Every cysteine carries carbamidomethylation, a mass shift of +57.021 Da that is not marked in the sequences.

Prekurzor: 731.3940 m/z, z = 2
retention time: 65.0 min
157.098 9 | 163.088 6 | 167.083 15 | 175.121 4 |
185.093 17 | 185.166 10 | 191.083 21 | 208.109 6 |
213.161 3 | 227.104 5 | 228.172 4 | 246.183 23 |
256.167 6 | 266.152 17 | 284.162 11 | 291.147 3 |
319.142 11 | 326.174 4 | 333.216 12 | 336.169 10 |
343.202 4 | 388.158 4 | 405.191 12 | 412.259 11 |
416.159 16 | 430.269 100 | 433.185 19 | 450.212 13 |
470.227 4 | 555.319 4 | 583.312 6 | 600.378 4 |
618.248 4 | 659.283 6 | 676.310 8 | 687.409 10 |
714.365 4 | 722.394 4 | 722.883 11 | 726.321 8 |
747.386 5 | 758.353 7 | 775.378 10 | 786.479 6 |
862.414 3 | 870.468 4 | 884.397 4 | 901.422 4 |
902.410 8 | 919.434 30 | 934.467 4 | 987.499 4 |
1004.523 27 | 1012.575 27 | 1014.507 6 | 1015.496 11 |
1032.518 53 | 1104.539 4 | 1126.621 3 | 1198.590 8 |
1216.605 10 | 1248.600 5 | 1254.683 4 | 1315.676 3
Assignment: unknown
Neutral mass: 1460.773 Da

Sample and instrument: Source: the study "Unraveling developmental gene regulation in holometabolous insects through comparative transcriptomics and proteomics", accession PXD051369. The sample is from Bombyx mori. Sample details: material: whole animal; time: egg, freshly laid (white); stage: egg. The protease here was trypsin. Instrument: Orbitrap Exploris 480; fragmentation: HCD.